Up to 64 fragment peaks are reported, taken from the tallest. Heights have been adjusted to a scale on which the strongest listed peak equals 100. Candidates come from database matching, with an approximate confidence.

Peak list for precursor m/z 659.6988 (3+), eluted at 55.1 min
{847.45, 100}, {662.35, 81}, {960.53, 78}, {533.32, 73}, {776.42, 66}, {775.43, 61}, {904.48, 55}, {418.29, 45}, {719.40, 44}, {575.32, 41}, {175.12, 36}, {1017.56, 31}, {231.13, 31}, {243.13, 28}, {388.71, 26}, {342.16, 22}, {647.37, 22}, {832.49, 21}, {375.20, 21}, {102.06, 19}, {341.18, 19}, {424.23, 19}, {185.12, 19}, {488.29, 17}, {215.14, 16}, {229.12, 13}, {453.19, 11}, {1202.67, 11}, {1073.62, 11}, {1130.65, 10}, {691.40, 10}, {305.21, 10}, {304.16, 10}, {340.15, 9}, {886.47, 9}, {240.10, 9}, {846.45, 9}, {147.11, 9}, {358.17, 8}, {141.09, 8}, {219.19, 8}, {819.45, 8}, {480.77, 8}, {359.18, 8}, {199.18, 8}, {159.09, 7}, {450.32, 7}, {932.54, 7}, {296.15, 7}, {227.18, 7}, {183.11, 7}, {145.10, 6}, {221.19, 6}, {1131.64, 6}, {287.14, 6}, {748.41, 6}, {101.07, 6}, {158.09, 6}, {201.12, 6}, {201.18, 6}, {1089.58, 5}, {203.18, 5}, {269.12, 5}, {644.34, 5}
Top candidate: (+304.21)-IDNEALLELSSLAER
Certainty: secure, 99%
Calculated mass: 1976.0733 Da; Error: +0.6 ppm; Share of listed intensity explained: 70%; Backbone bonds with an ion: 14 of 14; Observed mass: 1976.075 Da
Fragment matches: [(175.12, "y1"), (304.16, "y2"), (375.20, "y3"), (488.29, "y4"), (575.32, "y5"), (662.35, "y6"), (775.43, "y7"), (904.48, "y8"), (1017.56, "y9"), (1130.65, "y10"), (418.29, "b1"), (533.32, "b2"), (647.37, "b3"), (776.42, "b4"), (847.45, "b5"), (960.53, "b6"), (1073.62, "b7"), (1202.67, "b8"), (158.09, "y1-NH3"), (287.14, "y2-NH3"), (358.17, "y3-NH3"), (644.34, "y6-H2O"), (886.47, "y8-H2O"), (748.41, "a4"), (932.54, "a6"), (183.11, "internal-LS-H2O"), (199.18, "internal-LL-CO"), (201.12, "internal-LS"), (215.14, "internal-LE-CO"), (227.18, "internal-LL"), (243.13, "internal-LE"), (102.06, "Imm-E")]

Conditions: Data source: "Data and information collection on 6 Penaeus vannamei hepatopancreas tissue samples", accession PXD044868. Organism: Penaeus vannamei. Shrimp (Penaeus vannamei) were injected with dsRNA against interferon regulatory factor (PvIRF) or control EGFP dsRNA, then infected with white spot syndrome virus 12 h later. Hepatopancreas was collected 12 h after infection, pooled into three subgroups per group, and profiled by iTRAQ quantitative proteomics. The sample: material: hepatopancreas; treatment: white spot syndrome virus infection; time: 12 h post infection. Protease used: trypsin. Source instrument: Q Exactive HF.